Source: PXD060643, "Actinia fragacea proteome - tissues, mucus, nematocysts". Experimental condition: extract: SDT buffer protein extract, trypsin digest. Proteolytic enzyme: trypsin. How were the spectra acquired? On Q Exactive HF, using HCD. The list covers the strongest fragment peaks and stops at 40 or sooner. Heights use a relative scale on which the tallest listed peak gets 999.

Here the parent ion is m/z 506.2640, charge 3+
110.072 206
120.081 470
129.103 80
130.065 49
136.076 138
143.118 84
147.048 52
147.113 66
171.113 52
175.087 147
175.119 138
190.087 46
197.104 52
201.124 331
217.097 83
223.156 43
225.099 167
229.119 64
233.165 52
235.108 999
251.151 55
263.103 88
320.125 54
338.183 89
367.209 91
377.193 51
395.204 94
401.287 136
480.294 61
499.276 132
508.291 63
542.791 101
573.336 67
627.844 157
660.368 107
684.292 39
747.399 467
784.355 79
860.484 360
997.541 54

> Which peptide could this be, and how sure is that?
DFGLSHLSSGDLLR
Confidence: almost certain, 99%

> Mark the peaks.
175.12 y1 | 401.29 y3 | 573.34 y5 | 660.37 y6 | 747.40 y7 | 860.48 y8 | 997.54 y9 | 499.28 y9++ | 542.79 y10++ | 627.84 y12++ | 263.10 b2 | 320.13 b3 | 235.11 a2 | 143.12 int. GL-CO | 171.11 int. GL | 197.10 int. SH-CO | 201.12 int. LS | 223.16 int. HL-CO | 225.10 int. SH | 229.12 int. DL | 251.15 int. HL | 338.18 int. LSH | 395.20 int. GLSH | 110.07 imm H | 120.08 imm F

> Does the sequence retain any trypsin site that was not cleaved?
It has none.

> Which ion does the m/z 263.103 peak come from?
Ion: b2. m/z: 263.103. Corresponds to the first 2 residues (DF), charge 1+.

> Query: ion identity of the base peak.
Ion: a2. m/z: 235.108. Corresponds to the first 2 residues (DF), charge 1+, minus CO.